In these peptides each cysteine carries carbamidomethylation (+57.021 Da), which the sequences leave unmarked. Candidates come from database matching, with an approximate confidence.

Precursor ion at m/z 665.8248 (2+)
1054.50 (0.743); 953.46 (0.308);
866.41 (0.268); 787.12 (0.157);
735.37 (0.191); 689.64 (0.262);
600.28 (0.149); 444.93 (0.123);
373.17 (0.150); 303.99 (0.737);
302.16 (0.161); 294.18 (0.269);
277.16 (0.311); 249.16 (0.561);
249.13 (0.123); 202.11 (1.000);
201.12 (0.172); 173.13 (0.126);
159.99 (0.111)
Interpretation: LYTSMSDCLIK
Certainty: fairly high, 90%
Mods: only the fixed ones; Chemical formula: C57H95N13O19S2; Monoisotopic mass: 1329.6309 Da; Explained intensity: 43%; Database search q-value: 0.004; Source protein: Mitochondrial glutamate carrier 1 (slc25a22a, A0AC58IWX0); Protein positions: 45-55
Annotation: 735.37 [y6], 866.41 [y7], 953.46 [y8], 1054.50 [y9], 277.16 [b2], 600.28 [y10-H2O^2], 249.16 [a2]

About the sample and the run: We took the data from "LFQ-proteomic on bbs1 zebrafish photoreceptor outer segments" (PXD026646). The sample analysed here came from Danio rerio. Recorded for this sample: material: photoreceptor outer segments (retina); genotype: bbs1 knockout; time: adult, 5 months; extract: sucrose gradient enriched outer segments. Proteolysis: trypsin. Setup: Q Exactive HF, HCD.